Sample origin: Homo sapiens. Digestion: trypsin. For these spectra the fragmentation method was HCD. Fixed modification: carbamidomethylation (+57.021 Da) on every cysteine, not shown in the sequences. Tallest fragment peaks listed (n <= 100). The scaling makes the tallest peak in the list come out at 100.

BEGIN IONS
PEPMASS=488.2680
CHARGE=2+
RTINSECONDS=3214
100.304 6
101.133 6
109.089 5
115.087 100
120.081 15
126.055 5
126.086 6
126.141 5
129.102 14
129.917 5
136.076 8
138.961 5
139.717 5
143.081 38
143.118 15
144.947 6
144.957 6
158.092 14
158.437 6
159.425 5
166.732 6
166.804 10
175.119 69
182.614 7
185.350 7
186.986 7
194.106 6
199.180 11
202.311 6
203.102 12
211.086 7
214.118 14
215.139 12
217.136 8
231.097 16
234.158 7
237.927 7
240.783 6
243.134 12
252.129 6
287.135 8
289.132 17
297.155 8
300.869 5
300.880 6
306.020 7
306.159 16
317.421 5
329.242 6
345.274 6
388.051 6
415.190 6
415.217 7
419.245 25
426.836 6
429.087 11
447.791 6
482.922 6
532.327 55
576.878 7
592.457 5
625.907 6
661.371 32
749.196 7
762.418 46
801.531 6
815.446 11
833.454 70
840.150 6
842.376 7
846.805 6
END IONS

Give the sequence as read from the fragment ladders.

Neutral mass 974.521 Da (precursor m/z 488.2680, 2+).

We read the y series from the C-terminus, starting from water plus a proton (19.018):
y1 175.119: +156.101 = R
y2 306.159: +131.040 = M
y3 419.245: +113.086 = L/I
y4 532.327: +113.082 = L/I
y5 661.371: +129.044 = E
y6 762.418: +101.047 = T
y7 833.454: +71.036 = A
Subtract the last y ion from the whole peptide (MH+): 142.07 = perhaps A + A

b ladder from the N-terminus, baseline proton = 1.007:
b 143.081: +142.074 = perhaps A + A
b 214.118: +71.037 = A

That gives (142.074 Da)ATELLMR; these steps do not settle the rest. Mass does not tell L from I, so L stands for either.

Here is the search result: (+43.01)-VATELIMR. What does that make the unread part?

142.074: (+43.01)-V, 142.074 by calculation
Peptide mass: 974.522 Da (calculated).

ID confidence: almost certain
Assigned peaks: y1 at 175.119 | y2 at 306.159 | y3 at 419.245 | y4 at 532.327 | y5 at 661.371 | y6 at 762.418 | y7 at 833.454 | b1 at 143.081 | b2 at 214.118 | y1-NH3 at 158.092 | y2-NH3 at 289.132 | y7-H2O at 815.446 | b3-H2O at 297.155 | a1 at 115.087 | internal-TE-CO at 203.102 | internal-EL-CO at 215.139 | internal-TE at 231.097 | internal-EL at 243.134 | internal-ATEL at 415.217